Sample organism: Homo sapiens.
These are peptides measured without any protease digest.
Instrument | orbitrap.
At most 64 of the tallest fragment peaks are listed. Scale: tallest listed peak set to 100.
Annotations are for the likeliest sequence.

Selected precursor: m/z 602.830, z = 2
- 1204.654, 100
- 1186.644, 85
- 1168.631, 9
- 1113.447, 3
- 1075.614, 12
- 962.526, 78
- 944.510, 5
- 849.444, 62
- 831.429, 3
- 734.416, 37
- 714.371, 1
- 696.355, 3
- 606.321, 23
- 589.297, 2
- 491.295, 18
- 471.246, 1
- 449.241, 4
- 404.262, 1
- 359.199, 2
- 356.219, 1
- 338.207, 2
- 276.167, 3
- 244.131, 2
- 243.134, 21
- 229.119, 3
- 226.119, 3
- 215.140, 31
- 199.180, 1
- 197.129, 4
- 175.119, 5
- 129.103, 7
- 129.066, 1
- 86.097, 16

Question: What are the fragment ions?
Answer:
175.119: y1
276.167: y2
404.262: y3
491.295: y4
606.321: y5
734.416: y6
849.444: y7
962.526: y8
1075.614: y9
243.134: b2
356.219: b3
471.246: b4
714.371: b6
589.297: y5-NH3
359.199: y6-NH3 2+
831.429: y7-H2O
944.510: y8-H2O
338.207: b3-H2O
696.355: b6-H2O
215.140: a2
1204.654: parent
229.119: internal ID
244.131: internal DK
86.097: immonium L/I

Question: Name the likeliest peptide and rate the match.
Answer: EIIDKDSKTR (99%)

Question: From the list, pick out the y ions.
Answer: y1, y2, y3, y4, y5, y6, y7, y8 and y9.

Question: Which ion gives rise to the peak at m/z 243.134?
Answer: The identity of the m/z 243.134 peak is b2: the first 2 residues (EI), charge 1+.

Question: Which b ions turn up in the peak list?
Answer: b2, b3, b4 and b6.

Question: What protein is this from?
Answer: Mitochondrial disaggregase (CLPB, Q9H078), residues 681 to 690.